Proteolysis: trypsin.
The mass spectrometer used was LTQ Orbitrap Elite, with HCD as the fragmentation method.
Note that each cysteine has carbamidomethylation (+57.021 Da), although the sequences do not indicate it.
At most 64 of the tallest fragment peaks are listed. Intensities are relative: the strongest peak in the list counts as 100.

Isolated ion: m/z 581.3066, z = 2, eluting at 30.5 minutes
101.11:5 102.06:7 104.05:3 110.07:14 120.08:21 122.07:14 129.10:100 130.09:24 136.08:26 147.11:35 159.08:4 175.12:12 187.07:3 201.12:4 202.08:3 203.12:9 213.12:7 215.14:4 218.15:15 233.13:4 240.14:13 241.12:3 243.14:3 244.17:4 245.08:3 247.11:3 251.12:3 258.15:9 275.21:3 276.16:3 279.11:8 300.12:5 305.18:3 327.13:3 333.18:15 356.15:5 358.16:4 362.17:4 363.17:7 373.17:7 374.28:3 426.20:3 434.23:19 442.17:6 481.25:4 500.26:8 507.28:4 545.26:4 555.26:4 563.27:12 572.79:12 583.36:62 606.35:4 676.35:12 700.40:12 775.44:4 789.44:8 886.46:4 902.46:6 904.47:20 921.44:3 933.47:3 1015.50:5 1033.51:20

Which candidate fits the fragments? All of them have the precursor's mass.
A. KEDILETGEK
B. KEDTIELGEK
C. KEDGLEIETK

The answer is A.

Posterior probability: 99%
Ion assignments:
y1-H2O	129.10
y1	147.11
y1-NH3	130.09
y8	904.47
y9	1033.51
y4	434.23
y3	333.18
b2-H2O	240.14
y5	563.27
y6	676.35
prec-NH3²⁺	572.79
b2	258.15
y7	789.44
b3	373.17
imm. E	102.06
a1	101.11
b3-NH3	356.15
b9	1015.50
y5-H2O	545.26
b8	886.46
int. EDI	358.16
b2-NH3	241.12
y2	276.16